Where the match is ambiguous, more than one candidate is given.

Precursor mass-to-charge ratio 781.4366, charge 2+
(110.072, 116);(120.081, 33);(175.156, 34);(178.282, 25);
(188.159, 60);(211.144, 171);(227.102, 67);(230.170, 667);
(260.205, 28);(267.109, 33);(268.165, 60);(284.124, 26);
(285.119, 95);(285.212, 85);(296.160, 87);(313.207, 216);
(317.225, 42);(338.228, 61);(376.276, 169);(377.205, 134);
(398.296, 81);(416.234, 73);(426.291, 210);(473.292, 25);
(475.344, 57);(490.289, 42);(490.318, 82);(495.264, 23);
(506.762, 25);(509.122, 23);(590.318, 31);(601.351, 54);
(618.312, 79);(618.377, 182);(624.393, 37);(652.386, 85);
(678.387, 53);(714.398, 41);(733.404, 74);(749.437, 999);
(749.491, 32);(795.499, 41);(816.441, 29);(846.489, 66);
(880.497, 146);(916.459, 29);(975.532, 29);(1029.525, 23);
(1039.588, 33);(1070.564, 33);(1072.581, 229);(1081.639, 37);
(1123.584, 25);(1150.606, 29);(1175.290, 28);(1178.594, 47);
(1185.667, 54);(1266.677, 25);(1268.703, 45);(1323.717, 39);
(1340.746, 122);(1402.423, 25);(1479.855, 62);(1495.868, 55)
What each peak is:
376.276: y(1) +K[TMT6plex]
490.318: y(2) +N
618.377: y(3) +Q
733.404: y(4) +D
846.489: y(5) +I
975.532: y(6) +E
1072.581: y(7) +P
1185.667: y(8) +L
377.205: b(1) +[TMT6plex]-M[Oxidation]
490.289: b(2) +L
473.292: y(2)-NH3
601.351: y(3)-NH3
426.291: b(2)-CH4SO
652.386: b(4)-CH4SO
880.497: b(6)-CH4SO
749.437: precursor-CH4SO(2+)
230.170: whole tag
Peptide call: [TMT6plex]-M[Oxidation]LPEIDQNK[TMT6plex] - high
Modified residues: a TMT 6/10/11-plex tag on the N-terminus, oxidation on M1 and a TMT 6/10/11-plex tag on K9; Molecular formula: C62[13C]8H118N14[15N]2O21S; Calculated mass: 1560.8587 Da; Share of listed intensity explained: 56%; Bond coverage: 8 of 8; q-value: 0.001; Protein match: Eukaryotic translation initiation factor 4 gamma 2 (Eif4g2, Q62448); Location: 703-711; Precursor neutral mass: 1560.859 Da

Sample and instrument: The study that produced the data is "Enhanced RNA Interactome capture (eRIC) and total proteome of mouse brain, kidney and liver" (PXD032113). The sample under study is from Mus musculus. Conditions of this sample: strain: C57BL/6J; genotype: wild type. The proteins were cleaved with trypsin. The mass spectrometer used for acquisition was Orbitrap Fusion Lumos.